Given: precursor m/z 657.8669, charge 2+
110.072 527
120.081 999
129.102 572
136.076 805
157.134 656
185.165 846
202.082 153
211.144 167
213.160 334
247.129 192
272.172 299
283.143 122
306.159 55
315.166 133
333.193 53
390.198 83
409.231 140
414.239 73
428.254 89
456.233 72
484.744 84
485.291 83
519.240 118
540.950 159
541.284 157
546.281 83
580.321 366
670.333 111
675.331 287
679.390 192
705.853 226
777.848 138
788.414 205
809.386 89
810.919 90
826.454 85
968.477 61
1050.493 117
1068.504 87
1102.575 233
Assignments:
m/z 390.20: y3
m/z 519.24: y4
m/z 675.33: y6
m/z 788.41: y7
m/z 1102.58: y10
m/z 213.16: b2
m/z 414.24: b4
m/z 129.10: y1-H2O
m/z 185.17: a2
m/z 315.17: int. SNL
m/z 428.25: int. SNLL
Likeliest peptide: IVSNLLGVEQDK (confidence 99%)
Elemental formula: C57H99N15O20
Matched intensity: 32%
Bonds covered: 6 of 11
Protein match: Steroid hormone receptor ERR2 (Esrrb, Q61539)
Precursor neutral mass: 1313.719 Da
Stretches of unproven order: I1-V2, S3-N4, G7-V8, Q10-K12

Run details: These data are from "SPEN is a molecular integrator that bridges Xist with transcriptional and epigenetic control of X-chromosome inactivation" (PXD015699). This one is from Mus musculus. Digestion of the proteins employed trypsin. Note that the data were acquired on Q Exactive HF-X with HCD fragmentation.